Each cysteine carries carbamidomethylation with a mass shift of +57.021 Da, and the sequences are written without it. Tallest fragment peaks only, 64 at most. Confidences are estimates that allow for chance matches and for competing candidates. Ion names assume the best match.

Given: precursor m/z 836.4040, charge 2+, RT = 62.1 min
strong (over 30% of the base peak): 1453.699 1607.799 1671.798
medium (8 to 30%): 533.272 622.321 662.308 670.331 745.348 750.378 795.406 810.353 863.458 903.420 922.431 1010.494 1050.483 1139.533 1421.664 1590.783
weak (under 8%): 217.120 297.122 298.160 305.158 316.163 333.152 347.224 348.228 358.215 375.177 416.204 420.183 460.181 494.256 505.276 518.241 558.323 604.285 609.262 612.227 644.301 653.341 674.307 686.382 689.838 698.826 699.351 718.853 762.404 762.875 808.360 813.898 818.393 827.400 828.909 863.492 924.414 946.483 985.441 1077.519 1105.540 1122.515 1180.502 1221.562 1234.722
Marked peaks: 347.224 is y3 +ISK; 494.256 is y4 +M[Oxidation]; 622.321 is y5 +Q; 750.378 is y6 +Q; 863.458 is y7 +L; 1010.494 is y8 +M[Oxidation]; 1139.533 is y9 +E; 670.331 is y11(2+) +SL; 698.826 is y12(2+) +G; 1453.699 is y13 +G; 762.875 is y14(2+) +A; 333.152 is b4; 420.183 is b5 +S; 533.272 is b6 +L; 662.308 is b7 +E; 922.431 is b9 +M[Oxidation]L; 1050.483 is b10 +Q; 217.120 is y2-NH3; 558.323 is y5-CH4SO; 686.382 is y6-CH4SO; 1122.515 is y9-NH3; 689.838 is y12-H2O(2+); 718.853 is y13-NH3(2+); 644.301 is b7-H2O; 745.348 is b8-CH4SO; 1421.664 is b13-NH3; 305.158 is a4; 505.276 is a6; 827.400 is precursor-H2O(2+); 1671.798 is precursor
Proposed sequence: FAGGSLEM[Oxidation]LQQM[Oxidation]ISK
Match probability: 0.99
Mods: oxidation on M8 and oxidation on M12; Matched intensity: 63%; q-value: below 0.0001; Neutral mass: 1670.793 Da; Residues the ladder does not order: I13-K15

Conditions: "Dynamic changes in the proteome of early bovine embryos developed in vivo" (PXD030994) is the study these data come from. Organism of origin: Bos taurus. Digestion protease: trypsin. The instrument used was timsTOF Pro.